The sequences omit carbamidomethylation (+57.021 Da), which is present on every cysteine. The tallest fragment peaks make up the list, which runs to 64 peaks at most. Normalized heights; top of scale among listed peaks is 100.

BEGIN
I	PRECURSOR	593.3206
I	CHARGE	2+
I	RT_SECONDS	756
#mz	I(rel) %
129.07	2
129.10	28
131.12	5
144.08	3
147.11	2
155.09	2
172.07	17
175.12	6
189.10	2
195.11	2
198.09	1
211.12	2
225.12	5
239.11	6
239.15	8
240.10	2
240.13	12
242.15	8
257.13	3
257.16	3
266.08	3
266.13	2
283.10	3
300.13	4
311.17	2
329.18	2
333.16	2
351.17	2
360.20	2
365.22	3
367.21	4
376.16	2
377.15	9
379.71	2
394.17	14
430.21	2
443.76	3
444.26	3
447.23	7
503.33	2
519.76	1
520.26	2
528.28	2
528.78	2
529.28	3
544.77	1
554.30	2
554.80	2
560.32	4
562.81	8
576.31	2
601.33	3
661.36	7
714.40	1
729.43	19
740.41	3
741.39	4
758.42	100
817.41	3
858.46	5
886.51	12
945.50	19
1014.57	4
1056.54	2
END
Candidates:
- [Carbamyl]-QQKPTLSGQR: secure
Mods: carbamylation on the N-terminus | Elemental formula: C48H84N18O17 | Calculated monoisotopic mass: 1184.6262 Da | Source protein: eIF5-mimic protein 2 (BZW1, Q7L1Q6) | Residues: 6-15 | Protein's organism: Homo sapiens | Neutral mass: 1184.627 Da | Order not fixed by the main ion series: G8-Q9
Peak labels:
175.12	y1 +R
360.20	y3 +GQ
447.23	y4 +S
560.32	y5 +L
661.36	y6 +T
758.42	y7 +P
379.71	y7++
886.51	y8 +K
443.76	y8++
1014.57	y9 +Q
172.07	b1 +[Carbamyl]-Q
300.13	b2 +Q
430.21	y4-NH3
740.41	y7-H2O
741.39	y7-NH3
283.10	b2-NH3
144.08	a1
257.16	int QK
444.26	y8++ isotope

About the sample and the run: Organism(s): Homo sapiens. Experimental condition: clinical group: histologically normal; time: adult; material: monocytes; extract: basic reversed-phase peptide fractionation; method: basic reversed-phase fractionation, LTQ Orbitrap Elite; fraction: 12. The proteins underwent trypsin digestion. Fragmented using HCD.